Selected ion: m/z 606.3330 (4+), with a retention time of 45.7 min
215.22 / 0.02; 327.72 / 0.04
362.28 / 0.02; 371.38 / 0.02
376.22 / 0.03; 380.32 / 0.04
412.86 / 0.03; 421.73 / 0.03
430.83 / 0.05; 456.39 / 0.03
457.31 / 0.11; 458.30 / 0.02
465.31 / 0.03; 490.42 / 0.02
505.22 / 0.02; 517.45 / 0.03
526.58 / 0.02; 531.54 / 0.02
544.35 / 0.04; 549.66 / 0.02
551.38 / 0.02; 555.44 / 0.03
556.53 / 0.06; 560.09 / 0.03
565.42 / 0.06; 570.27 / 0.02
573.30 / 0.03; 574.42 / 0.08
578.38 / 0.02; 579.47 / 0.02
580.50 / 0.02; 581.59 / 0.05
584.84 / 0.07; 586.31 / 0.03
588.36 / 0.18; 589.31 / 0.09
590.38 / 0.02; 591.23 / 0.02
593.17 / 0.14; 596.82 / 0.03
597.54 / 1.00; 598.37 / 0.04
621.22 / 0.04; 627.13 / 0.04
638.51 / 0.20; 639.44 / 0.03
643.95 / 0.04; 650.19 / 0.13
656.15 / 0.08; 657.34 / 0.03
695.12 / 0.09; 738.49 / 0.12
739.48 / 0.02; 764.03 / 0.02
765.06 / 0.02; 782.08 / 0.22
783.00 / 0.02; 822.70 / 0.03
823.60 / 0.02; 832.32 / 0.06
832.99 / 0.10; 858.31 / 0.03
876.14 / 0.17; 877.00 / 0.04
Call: K(+229.16)VSQSTSSLVDTSVSATSRPR - fairly high
Mods: a TMT 6/10/11-plex tag on K1; Precursor error: +0.1 ppm; Matched intensity: 26%; From protein: Patatin-like phospholipase domain-containing protein 6 (PNPLA6, Q8IY17); Protein positions: 114-134; Species: Homo sapiens; Observed mass: 2421.303 Da; Residues whose order the peaks leave open: K1-V2, S5-T6, V10-R21
Ions assigned:
215.22 / 0.02 ?; 327.72 / 0.04 ?
362.28 / 0.02 ?; 371.38 / 0.02 ?
376.22 / 0.03 ?; 380.32 / 0.04 ?
412.86 / 0.03 ?; 421.73 / 0.03 ?
430.83 / 0.05 ?; 456.39 / 0.03 ?
457.31 / 0.11 b2; 458.30 / 0.02 b2 M+1
465.31 / 0.03 ?; 490.42 / 0.02 ?
505.22 / 0.02 ?; 517.45 / 0.03 ?
526.58 / 0.02 ?; 531.54 / 0.02 ?
544.35 / 0.04 b3; 549.66 / 0.02 ?
551.38 / 0.02 ?; 555.44 / 0.03 ?
556.53 / 0.06 ?; 560.09 / 0.03 ?
565.42 / 0.06 ?; 570.27 / 0.02 ?
573.30 / 0.03 ?; 574.42 / 0.08 ?
578.38 / 0.02 ?; 579.47 / 0.02 ?
580.50 / 0.02 ?; 581.59 / 0.05 ?
584.84 / 0.07 ?; 586.31 / 0.03 ?
588.36 / 0.18 ?; 589.31 / 0.09 ?
590.38 / 0.02 ?; 591.23 / 0.02 ?
593.17 / 0.14 ?; 596.82 / 0.03 ?
597.54 / 1.00 ?; 598.37 / 0.04 ?
621.22 / 0.04 ?; 627.13 / 0.04 ?
638.51 / 0.20 y12++; 639.44 / 0.03 ?
643.95 / 0.04 ?; 650.19 / 0.13 y19-H2O+++
656.15 / 0.08 ?; 657.34 / 0.03 ?
695.12 / 0.09 y13++; 738.49 / 0.12 y14++
739.48 / 0.02 ?; 764.03 / 0.02 ?
765.06 / 0.02 ?; 782.08 / 0.22 y15++
783.00 / 0.02 ?; 822.70 / 0.03 ?
823.60 / 0.02 ?; 832.32 / 0.06 ?
832.99 / 0.10 ?; 858.31 / 0.03 ?
876.14 / 0.17 y17++; 877.00 / 0.04 ?

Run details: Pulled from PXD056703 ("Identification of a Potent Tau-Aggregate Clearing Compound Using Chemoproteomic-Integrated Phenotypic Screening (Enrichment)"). The specimen is from Homo sapiens. Recorded for this sample: strain: SH-SY5Y; material: cell lysate; extract: streptavidin enrichment of probe-labelled proteins. Protease: trypsin. MS/MS on Orbitrap Fusion Lumos, fragmentation by CID. Fragment tolerance: 0.5 m/z.